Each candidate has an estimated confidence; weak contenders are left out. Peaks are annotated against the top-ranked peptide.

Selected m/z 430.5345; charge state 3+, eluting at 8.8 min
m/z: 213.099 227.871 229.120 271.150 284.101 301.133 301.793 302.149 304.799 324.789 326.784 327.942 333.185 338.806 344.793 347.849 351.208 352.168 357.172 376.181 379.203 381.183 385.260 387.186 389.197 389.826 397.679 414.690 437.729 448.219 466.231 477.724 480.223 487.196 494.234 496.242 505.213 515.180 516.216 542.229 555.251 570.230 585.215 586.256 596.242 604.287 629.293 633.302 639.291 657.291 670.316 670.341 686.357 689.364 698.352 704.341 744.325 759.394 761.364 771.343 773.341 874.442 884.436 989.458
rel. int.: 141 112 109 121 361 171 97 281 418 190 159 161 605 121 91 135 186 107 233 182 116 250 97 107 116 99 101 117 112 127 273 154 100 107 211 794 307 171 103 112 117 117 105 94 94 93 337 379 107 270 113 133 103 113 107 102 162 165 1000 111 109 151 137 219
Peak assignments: 333.185 [y3], 496.242 [y4], 633.302 [y5], 704.341 [y6], 761.364 [y7], 381.183 [y7(2+)], 874.442 [y8], 437.729 [y8(2+)], 989.458 [y9], 376.181 [y10(3+)], 586.256 [b5], 657.291 [b6], 397.679 [b7(2+)], 744.325 [y7-NH3], 555.251 [y10-NH3(2+)], 639.291 [b6-H2O], 357.172 [internal DLGA], 379.203 [internal LGAH]
Putative peptide: YHDLGAHYSAR
Estimated probability: 0.99
Other candidates: -
Calculated mass: 1288.5949 Da | Precursor error: -10.2 ppm | Explained intensity: 42% | Backbone bonds with an ion: 8 of 10 | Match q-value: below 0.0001 | Protein match: NADH dehydrogenase [ubiquinone] 1 beta subcomplex subunit 10 (NDUFB10, Q02373) | Position in protein: 143-153 | Taxon: Bos taurus | Precursor neutral mass: 1288.582 Da | Stretches of unproven order: S9-R11

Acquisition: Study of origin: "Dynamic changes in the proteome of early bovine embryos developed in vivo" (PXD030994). Sample from Bos taurus. The sample: strain: Holstein (donor dams); material: pooled embryos; setting: developed in vivo; time: blastocyst. Enzyme used for proteolysis: trypsin. For these measurements the instrument was timsTOF Pro.